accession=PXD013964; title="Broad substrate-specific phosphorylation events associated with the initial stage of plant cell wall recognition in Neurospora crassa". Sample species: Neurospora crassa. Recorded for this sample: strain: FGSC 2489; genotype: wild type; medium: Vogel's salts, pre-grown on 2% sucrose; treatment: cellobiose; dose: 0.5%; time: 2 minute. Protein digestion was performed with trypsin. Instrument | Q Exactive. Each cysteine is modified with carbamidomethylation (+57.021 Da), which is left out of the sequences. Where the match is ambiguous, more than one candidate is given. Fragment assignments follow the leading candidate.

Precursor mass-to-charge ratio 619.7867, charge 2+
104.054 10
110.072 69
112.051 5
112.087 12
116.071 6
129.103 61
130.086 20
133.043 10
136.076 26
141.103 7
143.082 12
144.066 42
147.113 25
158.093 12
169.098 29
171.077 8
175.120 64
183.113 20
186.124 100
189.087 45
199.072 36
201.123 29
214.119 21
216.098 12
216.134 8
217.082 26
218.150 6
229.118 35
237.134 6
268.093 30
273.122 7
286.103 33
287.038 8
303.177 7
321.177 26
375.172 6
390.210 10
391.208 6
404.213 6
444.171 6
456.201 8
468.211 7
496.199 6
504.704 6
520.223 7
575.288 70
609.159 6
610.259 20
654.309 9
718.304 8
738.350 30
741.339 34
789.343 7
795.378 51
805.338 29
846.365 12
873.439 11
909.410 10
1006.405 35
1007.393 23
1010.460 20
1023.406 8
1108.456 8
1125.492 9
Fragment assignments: 575.29 (y5) | 175.12 (y1) | 795.38 (y7) | 229.12 (b2) | 738.35 (y6) | 201.12 (a2) | 136.08 (immonium Y) | 1010.46 (y9) | 158.09 (y1-NH3) | 112.09 (immonium R-NH3) | 390.21 (y3) | 909.41 (y8) | 1125.49 (y10) | 1108.46 (y10-NH3) | 303.18 (y2)
Proposed peptides: {"LDTNGYGQSQR": "90%"}
Molecular formula: C50H79N17O20 | Error: -8.0 ppm | Species: Neurospora crassa